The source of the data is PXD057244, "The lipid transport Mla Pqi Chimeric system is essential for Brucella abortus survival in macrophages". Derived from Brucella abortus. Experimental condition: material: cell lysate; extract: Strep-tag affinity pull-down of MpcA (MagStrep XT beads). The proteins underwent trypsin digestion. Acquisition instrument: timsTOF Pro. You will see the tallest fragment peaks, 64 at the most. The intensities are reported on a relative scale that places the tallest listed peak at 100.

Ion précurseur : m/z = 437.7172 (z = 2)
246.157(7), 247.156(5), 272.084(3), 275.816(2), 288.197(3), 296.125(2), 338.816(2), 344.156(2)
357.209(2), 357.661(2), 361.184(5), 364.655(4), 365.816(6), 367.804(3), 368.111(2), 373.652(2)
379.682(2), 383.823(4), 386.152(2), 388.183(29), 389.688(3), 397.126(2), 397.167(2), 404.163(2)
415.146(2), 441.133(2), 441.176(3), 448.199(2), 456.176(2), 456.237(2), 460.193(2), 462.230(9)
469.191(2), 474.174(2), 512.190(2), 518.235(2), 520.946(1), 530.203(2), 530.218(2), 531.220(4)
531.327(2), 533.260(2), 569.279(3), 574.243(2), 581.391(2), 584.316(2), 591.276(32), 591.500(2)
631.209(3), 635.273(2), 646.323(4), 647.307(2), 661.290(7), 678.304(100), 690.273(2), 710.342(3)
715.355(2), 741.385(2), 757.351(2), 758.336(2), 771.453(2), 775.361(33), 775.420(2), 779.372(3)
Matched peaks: y6 = 678.304, y7 = 775.361, y5 = 591.276, y7 2+ = 388.183, y4 = 462.230, y2 = 246.157, y3 = 361.184, y7-NH3 = 758.336, y3-NH3 = 344.156, y7-H2O = 757.351, y5-NH3 = 574.243
Peptide: VPSETDAR 0.99
Modified residues: none | Matched intensity: 63% | Bonds covered: 6 of 7 | Protein's organism: Brucella abortus | Observed mass: 873.420 Da | Stretches of unproven order: A7-R8